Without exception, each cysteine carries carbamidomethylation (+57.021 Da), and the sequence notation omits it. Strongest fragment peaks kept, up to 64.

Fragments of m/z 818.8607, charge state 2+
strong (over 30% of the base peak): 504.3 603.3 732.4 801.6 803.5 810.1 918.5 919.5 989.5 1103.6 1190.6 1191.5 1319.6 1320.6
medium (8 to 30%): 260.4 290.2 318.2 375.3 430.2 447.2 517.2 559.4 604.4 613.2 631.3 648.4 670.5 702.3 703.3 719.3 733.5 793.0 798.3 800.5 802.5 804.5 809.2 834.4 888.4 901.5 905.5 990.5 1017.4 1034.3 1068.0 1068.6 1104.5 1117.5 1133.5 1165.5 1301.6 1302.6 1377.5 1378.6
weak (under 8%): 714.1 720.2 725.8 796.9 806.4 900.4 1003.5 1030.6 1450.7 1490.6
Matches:
1. WMESNADAEVEDLK - 0.99
PTMs: none
Chemical formula: C69H105N17O27S
Precursor mass error: -1.1 ppm
Matched intensity: 82%
Cleavages seen: 13 of 13
Stretches of unproven order: none
Annotation: y2 260.4 | y3 375.3 | y4 504.3 | y5 603.3 | y6 732.4 | y7 803.5 | y8 918.5 | y9 989.5 | y10 1103.6 | y11 1190.6 | y12 1319.6 | y13 1450.7 | y13++ 725.8 | b2 318.2 | b3 447.2 | b5 648.4 | b6 719.3 | b7 834.4 | b8 905.5 | b10 1133.5 | b12 1377.5 | b13 1490.6 | y8-H2O 900.4 | y8-NH3 901.5 | y12-H2O 1301.6 | b3-NH3 430.2 | b4-NH3 517.2 | b5-NH3 631.3 | b6-NH3 702.3 | b8-NH3 888.4 | b9-NH3 1017.4 | a2 290.2 | a7 806.4 | parent-H2O++ 810.1 | y5 iso1 604.4 | b6-NH3 iso1 703.3 | b6 iso1 720.2 | y6 iso1 733.5 | y7 iso1 804.5 | y8 iso1 919.5 | y9 iso1 990.5 | y10 iso1 1104.5 | y11 iso1 1191.5 | y12 iso1 1320.6 | b12 iso1 1378.6

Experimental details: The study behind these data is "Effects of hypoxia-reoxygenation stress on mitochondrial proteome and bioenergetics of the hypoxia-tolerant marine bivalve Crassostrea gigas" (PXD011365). The biological source of the sample is Magallana gigas. Experimental condition: material: gill mitochondria; extract: phosphoprotein-enriched mitochondrial proteins. Digestion of the proteins employed trypsin. Fragment tolerance: 0.5 m/z.